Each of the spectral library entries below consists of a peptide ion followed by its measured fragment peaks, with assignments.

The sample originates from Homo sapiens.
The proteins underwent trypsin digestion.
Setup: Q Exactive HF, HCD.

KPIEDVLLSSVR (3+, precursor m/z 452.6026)
1. [120.08, 9]
2. [129.10, 21]
3. [130.07, 21]
4. [130.09, 3]
5. [132.08, 14]
6. [136.08, 5]
7. [141.10, 6]
8. [143.12, 47]
9. [144.08, 5]
10. [147.11, 3]
11. [158.09, 6] [y1-NH3]
12. [159.09, 59]
13. [160.04, 5]
14. [170.06, 37]
15. [171.11, 27]
16. [173.13, 4]
17. [175.12, 25] [y1]
18. [176.02, 4]
19. [178.05, 10]
20. [183.11, 4]
21. [183.15, 5]
22. [185.09, 4]
23. [187.09, 22]
24. [199.18, 6]
25. [200.14, 22]
26. [201.12, 24]
27. [205.96, 4]
28. [206.43, 5]
29. [210.03, 18]
30. [214.15, 3]
31. [220.93, 8]
32. [226.16, 4] [b2]
33. [227.15, 15]
34. [229.12, 14]
35. [229.15, 8]
36. [255.15, 52]
37. [256.13, 4]
38. [257.16, 4] [y2-NH3]
39. [260.14, 9]
40. [265.96, 10]
41. [272.18, 100]
42. [274.19, 4] [y2]
43. [277.66, 3]
44. [283.14, 10]
45. [286.14, 50]
46. [286.66, 13]
47. [288.13, 3]
48. [298.14, 3]
49. [300.17, 8]
50. [304.02, 8]
51. [312.17, 9]
52. [318.02, 4]
53. [321.17, 4]
54. [321.23, 4] [b3-H2O]
55. [330.18, 21]
56. [336.80, 3]
57. [339.24, 6] [b3]
58. [340.17, 9]
59. [340.19, 3] [int PIE]
60. [355.16, 4]
61. [361.22, 14] [y3]
62. [371.23, 6]
63. [386.72, 10]
64. [399.22, 10]
65. [400.27, 4]
66. [404.18, 3]
67. [435.23, 4]
68. [444.23, 12]
69. [448.25, 84] [y4]
70. [455.21, 9] [int PIED]
71. [457.29, 55]
72. [468.28, 4] [b4]
73. [500.77, 5] [y9-NH3^2]
74. [526.31, 3]
75. [529.29, 11]
76. [540.28, 3]
77. [543.33, 6] [y5-H2O]
78. [554.28, 4] [int PIEDV]
79. [555.29, 6]
80. [561.34, 62] [y5]
81. [565.30, 3] [b5-H2O]
82. [568.28, 13]
83. [572.31, 60]
84. [583.31, 23] [b5]
85. [585.83, 3]
86. [641.33, 7]
87. [642.32, 4]
88. [654.38, 7] [a6]
89. [659.35, 89]
90. [659.41, 4]
91. [664.36, 6] [b6-H2O]
92. [667.37, 3] [int PIEDVL]
93. [674.42, 8] [y6]
94. [682.38, 63] [b6]
95. [767.47, 4] [a7]
96. [772.43, 23]
97. [795.46, 30] [b7]
98. [869.45, 5]
99. [887.46, 32]
100. [1057.56, 4]
Certainty: 99%

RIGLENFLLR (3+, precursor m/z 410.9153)
1. [120.08, 100] [imm F]
2. [123.12, 10]
3. [129.10, 15]
4. [130.05, 7]
5. [130.06, 6]
6. [130.09, 11]
7. [133.06, 22]
8. [133.07, 17]
9. [134.03, 5]
10. [134.99, 6]
11. [136.08, 8]
12. [140.14, 9]
13. [143.09, 6]
14. [143.09, 6]
15. [143.12, 8]
16. [147.11, 15]
17. [149.02, 7]
18. [158.09, 8] [y1-NH3]
19. [160.04, 7]
20. [173.13, 11]
21. [175.12, 43] [y1]
22. [176.02, 6]
23. [178.05, 13]
24. [178.98, 5]
25. [179.99, 8]
26. [183.98, 5]
27. [187.14, 14]
28. [199.18, 12]
29. [201.12, 9]
30. [202.11, 8]
31. [205.96, 8]
32. [206.43, 16]
33. [208.04, 5]
34. [208.99, 17]
35. [210.03, 17]
36. [217.13, 19]
37. [220.93, 11]
38. [229.99, 5]
39. [233.03, 7]
40. [233.16, 5]
41. [235.14, 5]
42. [235.98, 8]
43. [237.11, 5]
44. [238.11, 6]
45. [239.09, 5]
46. [245.09, 7]
47. [245.13, 13]
48. [248.92, 5]
49. [253.02, 6]
50. [260.20, 7]
51. [261.16, 5]
52. [263.14, 69]
53. [265.96, 10]
54. [267.12, 11]
55. [271.18, 10] [y2-NH3]
56. [278.02, 8]
57. [288.20, 60] [y2]
58. [288.99, 6]
59. [292.04, 7]
60. [302.82, 7]
61. [304.01, 15]
62. [305.17, 5]
63. [312.88, 5]
64. [314.68, 6]
65. [320.79, 7]
66. [320.83, 39]
67. [323.18, 26]
68. [327.08, 7]
69. [327.21, 26] [b3]
70. [328.13, 5]
71. [334.01, 7]
72. [338.80, 25]
73. [338.84, 23]
74. [351.07, 14]
75. [361.81, 5]
76. [369.13, 8]
77. [372.07, 8]
78. [376.12, 5]
79. [381.20, 5]
80. [384.79, 8]
81. [389.18, 11]
82. [392.22, 6]
83. [392.24, 6]
84. [392.81, 18]
85. [393.19, 5]
86. [393.84, 8]
87. [401.29, 39] [y3]
88. [403.79, 9]
89. [413.77, 7]
90. [440.30, 51] [b4]
91. [541.35, 9] [a5]
92. [548.36, 19] [y4]
93. [569.34, 21] [b5]
94. [605.38, 6]
95. [645.37, 11] [y5-NH3]
96. [662.40, 20] [y5]
97. [683.38, 26] [b6]
98. [756.40, 6]
99. [774.42, 6] [y6-NH3]
100. [802.46, 5]
Certainty: 99%

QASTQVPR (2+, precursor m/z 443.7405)
1. [120.08, 29]
2. [127.04, 5]
3. [127.09, 5]
4. [129.07, 5]
5. [129.10, 100]
6. [130.09, 22]
7. [136.08, 9]
8. [140.14, 6]
9. [141.10, 4]
10. [143.08, 4]
11. [147.11, 29]
12. [149.04, 5]
13. [154.09, 15]
14. [154.10, 7]
15. [155.08, 15]
16. [158.09, 9] [y1-NH3]
17. [166.05, 4]
18. [167.06, 11]
19. [171.08, 5]
20. [171.11, 4]
21. [171.15, 5]
22. [172.10, 6]
23. [172.11, 5] [a2]
24. [173.09, 5]
25. [175.12, 44] [y1]
26. [180.10, 5]
27. [182.09, 7] [b2-H2O]
28. [183.08, 5] [b2-NH3]
29. [183.11, 4]
30. [184.06, 5]
31. [185.16, 30]
32. [186.12, 11]
33. [187.11, 4]
34. [197.13, 17]
35. [200.10, 6] [b2]
36. [212.10, 5]
37. [213.16, 6]
38. [216.03, 12]
39. [217.04, 10]
40. [218.15, 5]
41. [221.08, 18]
42. [227.90, 7]
43. [230.15, 5]
44. [234.04, 9]
45. [239.09, 43]
46. [239.11, 4]
47. [239.15, 6]
48. [240.13, 8]
49. [241.86, 6]
50. [245.91, 7]
51. [248.16, 8]
52. [255.11, 7]
53. [255.14, 6] [y2-NH3]
54. [258.14, 7]
55. [260.20, 4]
56. [263.88, 8]
57. [265.01, 6]
58. [269.13, 6] [b3-H2O]
59. [270.18, 6]
60. [272.14, 13]
61. [272.17, 17] [y2]
62. [281.89, 8]
63. [288.19, 4]
64. [299.06, 10]
65. [325.81, 8]
66. [336.06, 16]
67. [338.18, 6]
68. [349.21, 5]
69. [355.07, 5]
70. [371.24, 8] [y3]
71. [385.03, 6]
72. [387.72, 5]
73. [397.80, 5]
74. [409.18, 5]
75. [412.95, 18]
76. [414.93, 5]
77. [415.25, 35]
78. [424.22, 9]
79. [425.05, 6]
80. [426.21, 19]
81. [428.98, 11]
82. [430.96, 6]
83. [434.74, 20] [prec-H2O^2]
84. [460.24, 5]
85. [461.27, 4]
86. [471.30, 17]
87. [477.27, 4]
88. [498.28, 5]
89. [499.30, 8] [y4]
90. [519.22, 7]
91. [527.29, 6]
92. [537.30, 10]
93. [588.30, 10]
94. [600.34, 5] [y5]
95. [605.33, 5]
96. [611.36, 23]
97. [620.34, 8]
98. [675.36, 19]
99. [687.38, 20] [y6]
100. [759.41, 4]
Certainty: 99%

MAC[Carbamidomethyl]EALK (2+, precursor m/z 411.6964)
1. [120.08, 15]
2. [127.09, 5]
3. [129.07, 5]
4. [129.10, 3]
5. [129.10, 47] [y1-H2O]
6. [130.07, 32]
7. [130.09, 31] [y1-NH3]
8. [131.08, 6]
9. [131.12, 12]
10. [133.04, 16] [imm C(cam)]
11. [136.08, 18]
12. [141.07, 6]
13. [147.11, 49] [y1]
14. [157.13, 4]
15. [158.06, 5]
16. [159.08, 5]
17. [159.09, 3]
18. [175.09, 64] [a2]
19. [175.10, 3]
20. [175.12, 13]
21. [186.12, 4]
22. [197.13, 19]
23. [199.07, 4]
24. [201.09, 4]
25. [203.08, 16] [b2]
26. [206.56, 4]
27. [206.57, 5]
28. [215.05, 4]
29. [215.14, 18]
30. [220.12, 3]
31. [221.10, 4]
32. [221.13, 3]
33. [225.12, 7]
34. [232.07, 18]
35. [237.12, 4]
36. [240.13, 3]
37. [242.19, 2] [y2-H2O]
38. [243.13, 3]
39. [246.13, 6]
40. [248.11, 10]
41. [249.10, 13]
42. [249.14, 4]
43. [249.16, 3]
44. [250.15, 6]
45. [257.10, 3]
46. [258.14, 5]
47. [258.16, 5]
48. [260.20, 15] [y2]
49. [266.12, 5]
50. [267.11, 3]
51. [270.11, 4]
52. [274.12, 10]
53. [276.15, 4]
54. [278.15, 4]
55. [281.14, 5]
56. [284.17, 3]
57. [290.08, 16]
58. [304.00, 3]
59. [304.02, 3]
60. [321.07, 5]
61. [322.15, 6]
62. [331.23, 22] [y3]
63. [332.23, 3]
64. [333.12, 3]
65. [338.18, 4]
66. [343.14, 6]
67. [357.23, 7]
68. [361.12, 68] [int AC[Carbamidomethyl]E]
69. [363.12, 4] [b3]
70. [365.18, 3]
71. [387.70, 4]
72. [389.24, 5]
73. [394.22, 15]
74. [395.20, 14]
75. [421.22, 8]
76. [432.15, 28] [int AC[Carbamidomethyl]EA]
77. [434.15, 8]
78. [436.25, 2]
79. [442.14, 3]
80. [442.27, 6] [y4-H2O]
81. [460.28, 15] [y4]
82. [474.20, 8] [int C[Carbamidomethyl]EAL]
83. [490.14, 3]
84. [497.28, 3]
85. [515.29, 20]
86. [517.24, 5]
87. [545.24, 5]
88. [549.27, 15]
89. [561.18, 3]
90. [561.28, 3]
91. [562.18, 3]
92. [563.19, 5] [b5]
93. [563.29, 2]
94. [579.29, 14]
95. [603.28, 6] [y5-NH3]
96. [620.25, 3]
97. [620.31, 55] [y5]
98. [691.34, 100] [y6]
99. [701.33, 3]
100. [709.30, 27]
Certainty: 99%